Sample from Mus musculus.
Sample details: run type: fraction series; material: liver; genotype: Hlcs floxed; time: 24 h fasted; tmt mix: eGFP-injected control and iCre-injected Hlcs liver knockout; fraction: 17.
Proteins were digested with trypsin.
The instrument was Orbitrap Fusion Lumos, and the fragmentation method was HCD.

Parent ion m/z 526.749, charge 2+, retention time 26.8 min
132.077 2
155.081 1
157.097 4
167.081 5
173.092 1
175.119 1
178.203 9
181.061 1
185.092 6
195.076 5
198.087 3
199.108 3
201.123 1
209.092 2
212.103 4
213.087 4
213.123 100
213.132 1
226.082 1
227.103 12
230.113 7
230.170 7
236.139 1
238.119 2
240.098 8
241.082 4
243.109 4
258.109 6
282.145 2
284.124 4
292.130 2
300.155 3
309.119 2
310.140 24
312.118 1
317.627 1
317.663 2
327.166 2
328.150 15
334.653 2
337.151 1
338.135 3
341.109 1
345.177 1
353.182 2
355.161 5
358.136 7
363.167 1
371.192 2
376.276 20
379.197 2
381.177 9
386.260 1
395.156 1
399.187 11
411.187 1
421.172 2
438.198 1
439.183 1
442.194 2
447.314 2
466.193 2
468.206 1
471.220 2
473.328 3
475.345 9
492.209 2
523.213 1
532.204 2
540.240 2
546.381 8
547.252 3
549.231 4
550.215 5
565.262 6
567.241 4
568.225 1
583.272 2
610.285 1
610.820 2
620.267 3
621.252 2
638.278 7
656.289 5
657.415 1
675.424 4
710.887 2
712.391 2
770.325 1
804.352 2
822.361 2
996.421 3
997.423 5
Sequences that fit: {"QEPETAPSPP": "99%"}
Mods: none | Formula: C45H69N11O18 | Theoretical neutral mass: 1051.4822 Da | Bond coverage: 5 of 9 | Source protein: Small ribosomal subunit protein mS23 (Mrps23, Q8VE22) | Measured neutral mass: 1051.483 Da | Order taken from the database: Q1-E2, E4-A6
Fragment matches: 213.123 [y_2], 230.113 [a_2], 240.098 [b_2-18], 241.082 [b_2-17], 258.109 [b_2], 282.145 [y_3-18], 300.155 [y_3], 310.140 [internal PET-18], 327.166 [a_3], 328.150 [internal PET], 337.151 [b_3-18], 338.135 [b_3-17], 353.182 [internal APSP], 355.161 [b_3], 379.197 [y_4-18], 399.187 [internal PETA], 466.193 [b_4-18], 567.241 [b_5-18], 568.225 [b_5-17], 583.272 [internal PETAPS], 638.278 [b_6-18], 656.289 [b_6], 822.361 [b_8-18]